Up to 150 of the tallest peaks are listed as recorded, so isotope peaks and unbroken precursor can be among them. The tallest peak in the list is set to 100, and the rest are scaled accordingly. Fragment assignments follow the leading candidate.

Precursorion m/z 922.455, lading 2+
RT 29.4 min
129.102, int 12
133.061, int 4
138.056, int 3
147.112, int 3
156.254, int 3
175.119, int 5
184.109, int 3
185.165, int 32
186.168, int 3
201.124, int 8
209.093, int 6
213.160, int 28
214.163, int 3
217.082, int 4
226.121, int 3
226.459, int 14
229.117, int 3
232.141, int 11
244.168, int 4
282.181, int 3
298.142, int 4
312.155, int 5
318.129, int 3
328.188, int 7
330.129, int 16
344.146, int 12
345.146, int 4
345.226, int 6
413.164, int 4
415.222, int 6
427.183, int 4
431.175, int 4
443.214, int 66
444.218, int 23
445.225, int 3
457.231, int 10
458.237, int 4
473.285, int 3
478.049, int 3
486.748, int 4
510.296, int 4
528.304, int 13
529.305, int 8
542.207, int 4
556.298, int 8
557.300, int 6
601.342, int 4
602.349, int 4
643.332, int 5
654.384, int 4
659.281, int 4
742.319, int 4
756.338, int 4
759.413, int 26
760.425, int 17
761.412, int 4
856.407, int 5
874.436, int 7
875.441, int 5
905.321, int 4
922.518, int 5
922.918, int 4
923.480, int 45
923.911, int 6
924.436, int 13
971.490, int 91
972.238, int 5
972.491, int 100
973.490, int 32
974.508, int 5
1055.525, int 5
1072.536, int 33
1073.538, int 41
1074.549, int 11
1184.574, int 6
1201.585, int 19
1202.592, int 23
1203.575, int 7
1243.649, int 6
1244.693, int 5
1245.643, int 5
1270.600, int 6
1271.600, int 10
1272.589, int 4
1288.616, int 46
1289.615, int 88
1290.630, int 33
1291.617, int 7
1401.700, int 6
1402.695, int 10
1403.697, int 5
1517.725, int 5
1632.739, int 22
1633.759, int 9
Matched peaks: 972.491 is y9 13C; 971.490 is y9; 443.214 is b4; 1288.616 is y12; 1073.538 is y10 13C; 1072.536 is y10; 185.165 is a2; 973.490 is y9 13C2; 213.160 is b2; 759.413 is y7; 1202.592 is y11 13C; 444.218 is b4 13C; 1201.585 is y11; 330.129 is int VDD; 528.304 is a5; 344.146 is int DDI; 232.141 is y2; 1074.549 is y10 13C2; 1402.695 is y13 13C; 1271.600 is y12-NH3; 529.305 is a5 13C; 556.298 is b5; 201.124 is int IS; 328.188 is b3; 874.436 is y8; 1401.700 is y13; 1270.600 is y12-H2O; 345.226 is y3; 415.222 is a4; 875.441 is y8 13C; 175.119 is y1; 1055.525 is y10-NH3; 1403.697 is y13 13C2; 643.332 is b6; 431.175 is int DDIS; 601.342 is y5; 217.082 is int SE; 345.146 is int DDI 13C; 445.225 is b4 13C2; 214.163 is b2 13C; 186.168 is a2 13C; 473.285 is y4; 229.117 is int DI; 318.129 is int SET
Shortlist:
* IVDDISETPDGTQQLGR, confident
Modifications: none; Formula: C76H126N22O31; Calculated mass: 1842.8959 Da; Matched intensity: 63%; Bond coverage: 14 of 16; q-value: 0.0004; Measured neutral mass: 1842.895 Da

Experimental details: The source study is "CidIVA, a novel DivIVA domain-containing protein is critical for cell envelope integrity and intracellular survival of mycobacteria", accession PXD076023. Recorded for this sample: organism: Mycobacterium smegmatis; material: cell lysate immunoprecipitate; treatment: anti-FLAG pull-down; time: 12 h growth. Digest: trypsin. MS instrument: orbitrap | fragmentation: HCD.